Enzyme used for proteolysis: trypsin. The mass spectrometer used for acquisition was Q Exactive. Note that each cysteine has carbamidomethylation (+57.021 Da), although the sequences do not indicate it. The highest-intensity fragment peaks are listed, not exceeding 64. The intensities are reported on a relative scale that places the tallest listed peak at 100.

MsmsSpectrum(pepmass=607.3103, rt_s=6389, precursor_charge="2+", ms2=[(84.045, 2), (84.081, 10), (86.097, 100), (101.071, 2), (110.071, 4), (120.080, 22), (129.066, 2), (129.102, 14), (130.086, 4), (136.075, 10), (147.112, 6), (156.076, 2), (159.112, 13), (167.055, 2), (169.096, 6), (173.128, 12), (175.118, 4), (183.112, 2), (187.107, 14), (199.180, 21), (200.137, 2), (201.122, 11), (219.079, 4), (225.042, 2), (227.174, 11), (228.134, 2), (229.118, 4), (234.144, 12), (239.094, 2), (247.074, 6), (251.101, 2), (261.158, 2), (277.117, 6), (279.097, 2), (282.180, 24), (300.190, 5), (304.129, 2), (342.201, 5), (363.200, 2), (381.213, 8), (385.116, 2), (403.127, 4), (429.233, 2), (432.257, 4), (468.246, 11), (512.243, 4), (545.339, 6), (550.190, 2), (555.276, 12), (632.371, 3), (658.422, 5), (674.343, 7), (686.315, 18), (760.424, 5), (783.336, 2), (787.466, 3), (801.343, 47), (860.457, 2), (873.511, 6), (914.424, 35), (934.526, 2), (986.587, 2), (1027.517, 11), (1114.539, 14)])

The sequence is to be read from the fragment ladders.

The precursor's neutral mass is 1212.606 Da, given m/z 607.3103 and charge 2+.

y series, reading in from the C-terminus, initial value water plus a proton (19.018):
y1 147.112: +128.094 = K
y2 234.144: +87.032 = S
y3 381.213: +147.069 = F
y4 468.246: +87.033 = S
y5 555.276: +87.030 = S
y6 686.315: +131.039 = M
y7 801.343: +115.028 = D
y8 914.424: +113.081 = L/I
y9 1027.517: +113.093 = L/I
y10 1114.539: +87.022 = S
Delta (MH+ - last y): 99.07 = V

b series read N-terminus first; origin at a proton (1.007):
b2 187.107: +186.100 = a gap (could be S + V, in either order)
b3 300.190: +113.083 = L/I

VSLIDMSSFSK matches; calculated mass 1212.606 Da. The ladders do not distinguish L from I.

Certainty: high
Marked peaks: 84.081 imm(K-NH3); 86.097 imm(L/I); 120.080 imm(F); 129.102 y1-H2O; 130.086 y1-NH3; 147.112 y1; 159.112 a2; 169.096 b2-H2O; 173.128 internal SL-CO; 183.112 internal SL-H2O; 187.107 b2; 199.180 internal LI-CO; 201.122 internal SL; 219.079 internal MS; 227.174 internal LI; 229.118 internal ID; 234.144 y2; 247.074 internal DM; 282.180 b3-H2O; 300.190 b3; 342.201 internal LID; 363.200 y3-H2O; 381.213 y3; 429.233 internal SLID; 468.246 y4; 555.276 y5; 686.315 y6; 783.336 y7-H2O; 801.343 y7; 914.424 y8; 1027.517 y9; 1114.539 y10